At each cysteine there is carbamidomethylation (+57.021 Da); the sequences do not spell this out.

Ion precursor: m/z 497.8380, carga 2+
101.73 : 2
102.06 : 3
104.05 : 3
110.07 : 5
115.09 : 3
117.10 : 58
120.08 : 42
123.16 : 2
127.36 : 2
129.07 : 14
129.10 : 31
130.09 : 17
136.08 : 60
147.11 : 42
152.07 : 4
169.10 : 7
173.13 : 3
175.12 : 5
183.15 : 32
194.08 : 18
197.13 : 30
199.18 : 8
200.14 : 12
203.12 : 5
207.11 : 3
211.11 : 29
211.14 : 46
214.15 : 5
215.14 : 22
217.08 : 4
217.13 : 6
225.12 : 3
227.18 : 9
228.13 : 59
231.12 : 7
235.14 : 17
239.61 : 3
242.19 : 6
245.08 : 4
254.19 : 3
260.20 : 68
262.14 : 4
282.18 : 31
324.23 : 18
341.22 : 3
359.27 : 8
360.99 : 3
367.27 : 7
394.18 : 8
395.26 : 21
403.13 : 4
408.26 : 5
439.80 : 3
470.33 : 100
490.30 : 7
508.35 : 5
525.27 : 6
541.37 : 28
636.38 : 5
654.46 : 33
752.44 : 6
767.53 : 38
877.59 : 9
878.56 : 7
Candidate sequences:
1) VQILAPIIK [firm]
Monoisotopic mass: 993.6587 Da; Bonds covered: 6 of 8; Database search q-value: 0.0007; Measured neutral mass: 993.661 Da
Fragment matches: y1-H2O at 129.10, y1-NH3 at 130.09, y1 at 147.11, internal AP at 169.10, internal PI-CO at 183.15, internal IL-CO at 199.18, a2 at 200.14, b2-NH3 at 211.11, internal PI at 211.14, internal IL at 227.18, b2 at 228.13, y2-H2O at 242.19, y2 at 260.20, internal LAP at 282.18, internal PII at 324.23, b3 at 341.22, internal ILAP at 395.26, y4 at 470.33, y5 at 541.37, y6 at 654.46, y7 at 767.53

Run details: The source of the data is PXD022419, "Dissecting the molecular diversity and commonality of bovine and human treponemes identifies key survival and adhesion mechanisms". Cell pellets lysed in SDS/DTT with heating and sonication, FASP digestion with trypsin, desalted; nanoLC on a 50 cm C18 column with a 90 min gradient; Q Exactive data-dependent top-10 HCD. Recorded for this sample: organism: Treponema pedis; material: cell pellet. Digest: trypsin. Data were collected on Q Exactive.